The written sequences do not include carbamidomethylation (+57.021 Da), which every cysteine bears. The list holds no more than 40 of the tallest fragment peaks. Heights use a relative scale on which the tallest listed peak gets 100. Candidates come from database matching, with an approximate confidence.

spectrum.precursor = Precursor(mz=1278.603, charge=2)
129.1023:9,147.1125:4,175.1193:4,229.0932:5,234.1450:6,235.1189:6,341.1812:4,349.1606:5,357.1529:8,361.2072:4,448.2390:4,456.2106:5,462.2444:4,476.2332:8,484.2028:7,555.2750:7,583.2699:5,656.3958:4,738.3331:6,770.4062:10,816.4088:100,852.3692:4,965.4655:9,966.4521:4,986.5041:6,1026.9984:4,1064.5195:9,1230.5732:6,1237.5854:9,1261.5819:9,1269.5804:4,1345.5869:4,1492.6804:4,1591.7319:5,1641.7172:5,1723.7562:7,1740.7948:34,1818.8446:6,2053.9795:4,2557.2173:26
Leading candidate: NNAGFPHNIVFDEDAVPSGVDVS[Formyl]K (0.45) or NNAGFPHNIVFDEDAVPS[Formyl]GVDVSK (0.25)
Fragment matches, taking the likeliest candidate: y1-H2O = 129.10, y1 = 147.11, b2 = 229.09, int PH = 235.12, int VPSG = 341.18, int PHN = 349.16, b4 = 357.15, y3 = 361.21, int PSGVD = 456.21, int PHNI = 462.24, y4 = 476.23, int PSGVDV = 555.28, b6-H2O = 583.27, b7 = 738.33, y8 = 816.41, b8 = 852.37, b9 = 965.47, y10 = 986.50, y19(2+) = 1027.00, b10 = 1064.52, y12 = 1230.57, parent-H2O(2+) = 1269.58, y13 = 1345.59, y14 = 1492.68, y15 = 1591.73, b15 = 1641.72, b16-NH3 = 1723.76, b16 = 1740.79, y17 = 1818.84

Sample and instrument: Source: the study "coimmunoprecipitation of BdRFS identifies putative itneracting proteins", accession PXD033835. The analysed material came from Brachypodium distachyon. Sample details: material: leaf; health: healthy; extract: co-immunoprecipitation eluate, in-gel trypsin digest. The peptides result from digestion with trypsin. Spectrometer: Q Exactive HF. Note that fragments of known charge are reported as if singly charged.